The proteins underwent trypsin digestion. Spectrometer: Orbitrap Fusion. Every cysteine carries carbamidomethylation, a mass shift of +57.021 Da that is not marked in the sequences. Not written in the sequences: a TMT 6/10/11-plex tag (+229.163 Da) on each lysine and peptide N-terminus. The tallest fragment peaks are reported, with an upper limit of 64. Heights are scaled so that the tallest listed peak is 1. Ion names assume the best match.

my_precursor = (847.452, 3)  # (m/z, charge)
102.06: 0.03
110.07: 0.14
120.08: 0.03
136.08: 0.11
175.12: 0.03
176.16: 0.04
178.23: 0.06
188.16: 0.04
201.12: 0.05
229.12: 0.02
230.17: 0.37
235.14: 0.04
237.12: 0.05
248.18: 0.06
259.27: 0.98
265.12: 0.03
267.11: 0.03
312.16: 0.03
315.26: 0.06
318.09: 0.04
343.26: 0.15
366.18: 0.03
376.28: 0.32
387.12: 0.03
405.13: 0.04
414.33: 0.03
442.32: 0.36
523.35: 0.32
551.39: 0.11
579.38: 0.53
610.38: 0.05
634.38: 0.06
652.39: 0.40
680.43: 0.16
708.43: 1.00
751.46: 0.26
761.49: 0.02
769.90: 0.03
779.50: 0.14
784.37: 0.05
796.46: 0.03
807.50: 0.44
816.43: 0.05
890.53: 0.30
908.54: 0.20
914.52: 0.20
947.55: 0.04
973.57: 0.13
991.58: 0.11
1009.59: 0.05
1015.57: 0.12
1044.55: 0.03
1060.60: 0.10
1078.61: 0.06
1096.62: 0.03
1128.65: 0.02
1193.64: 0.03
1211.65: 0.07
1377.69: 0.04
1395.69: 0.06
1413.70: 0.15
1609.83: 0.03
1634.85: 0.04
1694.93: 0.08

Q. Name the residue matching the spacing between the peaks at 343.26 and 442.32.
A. Gap: 99.06 | Match: valine (V) | Residue mass: 99.07

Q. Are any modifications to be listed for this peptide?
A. No, nothing to report.

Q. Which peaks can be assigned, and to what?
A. imm. E = 102.06; imm. H = 110.07; imm. F = 120.08; imm. Y = 136.08; int VT = 201.12; int EV = 229.12; cleaved tag = 230.17; int TY-CO = 237.12; int TY = 265.12; int HE = 267.11; a1 = 315.26; b1 = 343.26; int VHE = 366.18; y1 = 376.28; a2 = 414.33; b2 = 442.32; y2 = 523.35; a3 = 551.39; b3 = 579.38; y3-H2O = 634.38; y3 = 652.39; a4 = 680.43; b4 = 708.43; y4 = 751.46; a5 = 779.50; b5 = 807.50; b6-H2O = 890.53; b6 = 908.54; y5 = 914.52; b7-H2O = 991.58; b7 = 1009.59; y6 = 1015.57; b8-H2O = 1078.61; b8 = 1096.62; y7 = 1128.65; b9-NH3 = 1193.64; b11-NH3 = 1395.69; b13-NH3 = 1609.83

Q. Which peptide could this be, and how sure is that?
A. LVHEVTTSNSDLTYVEFK
How sure: fairly confident

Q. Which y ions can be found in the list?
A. y1, y2, y3, y4, y5, y6 and y7.

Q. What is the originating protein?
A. 5-deoxy-glucuronate isomerase (iolB, P42413), residues 19 to 36.